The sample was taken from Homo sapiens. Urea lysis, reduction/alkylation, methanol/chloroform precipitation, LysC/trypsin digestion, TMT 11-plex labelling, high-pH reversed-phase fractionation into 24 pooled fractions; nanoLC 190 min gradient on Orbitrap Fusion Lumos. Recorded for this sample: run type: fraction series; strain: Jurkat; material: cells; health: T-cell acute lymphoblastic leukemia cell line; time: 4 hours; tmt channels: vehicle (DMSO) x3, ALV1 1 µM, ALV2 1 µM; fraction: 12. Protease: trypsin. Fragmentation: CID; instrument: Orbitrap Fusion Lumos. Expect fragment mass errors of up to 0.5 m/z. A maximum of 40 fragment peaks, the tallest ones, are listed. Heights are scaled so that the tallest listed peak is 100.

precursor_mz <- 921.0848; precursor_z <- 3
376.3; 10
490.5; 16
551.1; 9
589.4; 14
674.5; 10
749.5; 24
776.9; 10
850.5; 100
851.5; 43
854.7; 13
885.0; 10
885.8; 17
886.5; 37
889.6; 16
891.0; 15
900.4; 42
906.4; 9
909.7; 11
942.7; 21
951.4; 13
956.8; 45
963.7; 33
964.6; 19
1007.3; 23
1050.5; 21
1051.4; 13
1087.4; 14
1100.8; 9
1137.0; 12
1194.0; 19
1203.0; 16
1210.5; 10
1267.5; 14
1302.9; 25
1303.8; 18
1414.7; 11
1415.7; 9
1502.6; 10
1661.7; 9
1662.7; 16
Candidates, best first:
  [+229.1629]-QGC[+57.0215]SC[+57.0215]EVC[+57.0215]GFSC[+57.0215]HITC[+57.0215]VNK[+229.1629] (99%)
PTMs: a TMT 6/10/11-plex tag on the N-terminus, carbamidomethylation on C3, carbamidomethylation on C5, carbamidomethylation on C8, carbamidomethylation on C12, carbamidomethylation on C16 and a TMT 6/10/11-plex tag on K19
Formula: C106[13C]8H183N31[15N]2O36S5
Monoisotopic mass: 2760.2316 Da
Precursor mass error: +0.3 ppm
Intensity explained: 63%
Bond coverage: 11 of 18
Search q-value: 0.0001
Protein: Serine/threonine-protein kinase MRCK alpha (CDC42BPA, Q5VT25)
Location: 1039-1057
Residues the ladder does not order: Q1-E6, V7-C8, S11-C12
Marked peaks: 376.3 is y1 | 490.5 is y2 | 589.4 is y3 | 749.5 is y4 | 850.5 is y5 | 963.7 is y6 | 1100.8 is y7 | 551.1 is y7(2+) | 674.5 is y9(2+) | 776.9 is y11(2+) | 951.4 is b6 | 1210.5 is b8 | 1267.5 is b9 | 1414.7 is b10 | 1661.7 is b12 | 956.8 is b14(2+) | 1007.3 is b15(2+) | 1087.4 is b16(2+) | 1137.0 is b17(2+) | 891.0 is b13-H2O(2+) | 1050.5 is b7 or y15(2+) | 851.5 is y5 13C | 964.6 is y6 13C | 1415.7 is b10 13C